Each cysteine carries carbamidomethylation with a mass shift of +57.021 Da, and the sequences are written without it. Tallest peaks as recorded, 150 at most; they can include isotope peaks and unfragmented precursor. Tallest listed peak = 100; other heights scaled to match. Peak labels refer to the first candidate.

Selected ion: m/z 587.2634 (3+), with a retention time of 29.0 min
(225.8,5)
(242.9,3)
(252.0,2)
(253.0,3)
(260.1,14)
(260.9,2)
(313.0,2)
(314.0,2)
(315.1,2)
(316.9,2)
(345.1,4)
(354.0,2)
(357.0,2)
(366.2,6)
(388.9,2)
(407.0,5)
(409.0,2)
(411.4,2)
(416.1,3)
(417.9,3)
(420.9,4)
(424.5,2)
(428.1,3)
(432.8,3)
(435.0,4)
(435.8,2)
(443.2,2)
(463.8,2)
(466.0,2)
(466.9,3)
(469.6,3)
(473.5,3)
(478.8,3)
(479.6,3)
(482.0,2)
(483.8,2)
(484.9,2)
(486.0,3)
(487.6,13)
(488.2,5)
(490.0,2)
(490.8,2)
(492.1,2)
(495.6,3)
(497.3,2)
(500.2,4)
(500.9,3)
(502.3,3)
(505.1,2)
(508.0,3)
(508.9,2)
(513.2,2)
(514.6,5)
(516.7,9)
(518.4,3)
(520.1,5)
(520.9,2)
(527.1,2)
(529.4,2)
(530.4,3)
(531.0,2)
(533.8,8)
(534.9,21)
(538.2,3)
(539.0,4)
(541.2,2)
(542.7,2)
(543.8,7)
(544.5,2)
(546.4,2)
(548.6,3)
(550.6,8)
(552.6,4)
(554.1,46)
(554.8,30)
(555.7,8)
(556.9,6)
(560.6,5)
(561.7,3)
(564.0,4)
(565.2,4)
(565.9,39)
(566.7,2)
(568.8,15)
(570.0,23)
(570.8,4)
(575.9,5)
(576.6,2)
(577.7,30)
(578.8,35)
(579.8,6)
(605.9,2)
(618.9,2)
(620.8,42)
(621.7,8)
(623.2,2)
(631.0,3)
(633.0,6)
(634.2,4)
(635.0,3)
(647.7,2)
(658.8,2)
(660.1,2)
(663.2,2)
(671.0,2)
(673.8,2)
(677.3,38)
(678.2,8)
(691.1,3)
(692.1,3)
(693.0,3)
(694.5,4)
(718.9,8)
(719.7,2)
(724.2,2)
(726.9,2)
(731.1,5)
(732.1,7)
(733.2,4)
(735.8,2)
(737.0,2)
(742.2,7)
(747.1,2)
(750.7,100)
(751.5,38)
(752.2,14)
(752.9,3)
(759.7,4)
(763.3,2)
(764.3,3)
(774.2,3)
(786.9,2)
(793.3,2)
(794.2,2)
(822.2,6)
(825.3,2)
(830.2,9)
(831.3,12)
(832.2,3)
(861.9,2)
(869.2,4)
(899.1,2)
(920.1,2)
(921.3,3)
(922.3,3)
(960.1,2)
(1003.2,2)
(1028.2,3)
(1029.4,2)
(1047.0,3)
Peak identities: 534.9 y9²⁺ | 620.8 y11²⁺ +GD | 677.3 y12²⁺ +L | 750.7 y13²⁺ +M[Oxidation] | 831.3 y14²⁺ +C | 260.1 b2 +VC | 407.0 b3 +M[Oxidation]
Assignment: VCM[Oxidation]LGDAQHVEEAER
Assignment confidence: 99%
PTMs: oxidation on M3
Formula: C70H114N22O27S2
Bonds covered: 5 of 14
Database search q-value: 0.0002
Precursor neutral mass: 1758.768 Da

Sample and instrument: Digestion was done with trypsin. The method of fragmentation was CID. Fragment masses are of low resolution, good to about 0.5 m/z.